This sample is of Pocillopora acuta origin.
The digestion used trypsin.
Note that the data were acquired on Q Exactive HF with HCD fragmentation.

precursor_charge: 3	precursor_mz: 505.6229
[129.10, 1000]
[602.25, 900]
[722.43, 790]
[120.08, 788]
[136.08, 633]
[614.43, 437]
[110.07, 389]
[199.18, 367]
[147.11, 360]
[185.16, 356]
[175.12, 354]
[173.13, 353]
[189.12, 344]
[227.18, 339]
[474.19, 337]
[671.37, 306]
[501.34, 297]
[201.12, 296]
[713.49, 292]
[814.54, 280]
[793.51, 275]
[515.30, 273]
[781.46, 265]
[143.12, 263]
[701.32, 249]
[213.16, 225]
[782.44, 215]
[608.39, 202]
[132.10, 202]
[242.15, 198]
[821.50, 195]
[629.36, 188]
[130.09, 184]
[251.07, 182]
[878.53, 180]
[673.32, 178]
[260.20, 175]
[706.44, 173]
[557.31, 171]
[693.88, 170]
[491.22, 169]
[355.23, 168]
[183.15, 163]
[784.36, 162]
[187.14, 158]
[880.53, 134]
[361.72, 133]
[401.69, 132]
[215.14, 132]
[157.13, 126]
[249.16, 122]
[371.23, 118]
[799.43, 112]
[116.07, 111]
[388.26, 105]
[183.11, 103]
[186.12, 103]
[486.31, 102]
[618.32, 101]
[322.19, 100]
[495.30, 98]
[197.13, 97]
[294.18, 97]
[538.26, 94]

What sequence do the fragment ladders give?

The precursor, m/z 505.6229 with charge state 3+, has neutral mass 1513.847 Da.

y series, C-terminal residue first, counted from water plus a proton (19.018):
y1 147.11: +128.09 = K
y2 260.20: +113.09 = L/I
y3 388.26: +128.06 = Q
y4 501.34: +113.08 = L/I
y5 614.43: +113.09 = L/I
y6 713.49: +99.06 = V
y7 814.54: +101.05 = T
The whole peptide (MH+) lies 700.31 above the last y ion, matching a gap (residues unknown)

b series (read from the N-terminus; start 1.007, a proton):
b 474.19: +473.18 = a gap (residues unknown)
b 602.25: +128.06 = Q
b 701.32: +99.07 = V

Result: [gap 473.18]QVTVLLQLK, incomplete where a mass is shown. Read L as L or I.

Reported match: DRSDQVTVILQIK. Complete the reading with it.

Gap 473.18 -> DRSD (473.187)
Total: 1513.846 Da calculated, 1513.847 Da from the precursor.

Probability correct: 0.99
What each peak is: 147.11 y1 | 260.20 y2 | 388.26 y3 | 501.34 y4 | 614.43 y5 | 713.49 y6 | 814.54 y7 | 474.19 b4 | 602.25 b5 | 701.32 b6 | 401.69 b7^2 | 129.10 y1-18 | 130.09 y1-17 | 371.23 y3-17 | 784.36 b7-18 | 673.32 a6 | 355.23 int ILQ